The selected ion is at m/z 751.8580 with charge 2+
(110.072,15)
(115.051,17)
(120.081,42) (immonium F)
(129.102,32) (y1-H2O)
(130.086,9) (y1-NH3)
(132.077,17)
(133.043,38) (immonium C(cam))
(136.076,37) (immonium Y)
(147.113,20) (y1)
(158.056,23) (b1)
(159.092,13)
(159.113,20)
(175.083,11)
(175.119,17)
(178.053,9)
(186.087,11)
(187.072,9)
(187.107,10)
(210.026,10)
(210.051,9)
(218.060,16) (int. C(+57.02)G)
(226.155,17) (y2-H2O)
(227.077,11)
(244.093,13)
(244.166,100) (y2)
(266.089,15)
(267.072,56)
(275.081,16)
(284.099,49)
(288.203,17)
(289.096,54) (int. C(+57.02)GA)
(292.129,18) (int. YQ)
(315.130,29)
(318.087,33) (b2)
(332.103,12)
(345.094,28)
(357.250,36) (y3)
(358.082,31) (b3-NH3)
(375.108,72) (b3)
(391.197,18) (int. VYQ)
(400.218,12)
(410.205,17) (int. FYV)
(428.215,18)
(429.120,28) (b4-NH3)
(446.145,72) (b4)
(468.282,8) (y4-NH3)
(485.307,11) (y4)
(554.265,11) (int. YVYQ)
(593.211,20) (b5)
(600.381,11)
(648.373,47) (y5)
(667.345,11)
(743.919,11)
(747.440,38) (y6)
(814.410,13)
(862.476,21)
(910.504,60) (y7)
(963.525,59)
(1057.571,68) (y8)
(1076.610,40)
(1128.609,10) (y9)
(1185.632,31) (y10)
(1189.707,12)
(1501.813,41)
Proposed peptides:
* (+43.01)-NC(+57.02)GAFYVYQLPK - 90%
Modifications: carbamylation on the N-terminus and carbamidomethylation on C2 | Monoisotopic mass: 1501.7024 Da | Bonds covered: 11 of 11 | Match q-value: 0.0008 | Measured neutral mass: 1501.701 Da | Residues the ladder does not order: none

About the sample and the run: The sample was obtained from Nematostella vectensis. Cleaved with trypsin. The instrument in this experiment was Q Exactive. Multiply charged fragments may be listed at their singly charged m/z, since the data were charge-deconvoluted.